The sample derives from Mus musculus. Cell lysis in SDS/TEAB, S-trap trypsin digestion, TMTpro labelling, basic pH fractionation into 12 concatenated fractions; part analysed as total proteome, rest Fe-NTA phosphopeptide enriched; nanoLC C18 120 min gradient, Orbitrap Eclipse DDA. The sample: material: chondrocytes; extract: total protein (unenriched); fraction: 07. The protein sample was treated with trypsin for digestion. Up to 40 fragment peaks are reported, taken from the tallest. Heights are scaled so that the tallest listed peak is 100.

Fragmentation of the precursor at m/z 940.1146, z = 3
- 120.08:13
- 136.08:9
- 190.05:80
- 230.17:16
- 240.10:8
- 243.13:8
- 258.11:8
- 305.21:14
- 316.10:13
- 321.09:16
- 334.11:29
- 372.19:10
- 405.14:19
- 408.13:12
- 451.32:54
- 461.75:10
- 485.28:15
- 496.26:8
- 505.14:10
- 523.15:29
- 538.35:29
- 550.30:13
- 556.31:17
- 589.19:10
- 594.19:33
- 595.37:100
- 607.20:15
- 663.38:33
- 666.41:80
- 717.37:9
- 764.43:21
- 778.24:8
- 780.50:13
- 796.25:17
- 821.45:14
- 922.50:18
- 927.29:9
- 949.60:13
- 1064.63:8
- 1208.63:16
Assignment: [Acetyl]-M[Oxidation]MSDASDMLAAALEQMDGIIAGSK[TMTpro]
Certainty: fairly high
Modifications: acetylation on the N-terminus, oxidation on M1 and a TMTpro tag on K24
Precursor error: -0.3 ppm
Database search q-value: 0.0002
Protein's organism: Mus musculus
Precursor neutral mass: 2817.322 Da
Residues whose order the peaks leave open: S6-D7, L9-M16, G18-I20
Peak identities:
- 120.08:13 [unassigned]
- 136.08:9 [unassigned]
- 190.05:80 [b1+]
- 230.17:16 [unassigned]
- 240.10:8 [int. EQ-H2O]
- 243.13:8 [int. LE]
- 258.11:8 [int. EQ]
- 305.21:14 [whole tag]
- 316.10:13 [int. MSD-H2O]
- 321.09:16 [b2+]
- 334.11:29 [int. MSD]
- 372.19:10 [unassigned]
- 405.14:19 [int. MSDA]
- 408.13:12 [b3+]
- 451.32:54 [y1+]
- 461.75:10 [unassigned]
- 485.28:15 [unassigned]
- 496.26:8 [unassigned]
- 505.14:10 [b4-H2O+]
- 523.15:29 [b4+]
- 538.35:29 [y2+]
- 550.30:13 [unassigned]
- 556.31:17 [unassigned]
- 589.19:10 [unassigned]
- 594.19:33 [b5+]
- 595.37:100 [y3+]
- 607.20:15 [unassigned]
- 663.38:33 [unassigned]
- 666.41:80 [y4+]
- 717.37:9 [unassigned]
- 764.43:21 [unassigned]
- 778.24:8 [b7-H2O+]
- 780.50:13 [unassigned]
- 796.25:17 [b7+]
- 821.45:14 [unassigned]
- 922.50:18 [unassigned]
- 927.29:9 [b8+]
- 949.60:13 [y7+]
- 1064.63:8 [y8+]
- 1208.63:16 [unassigned]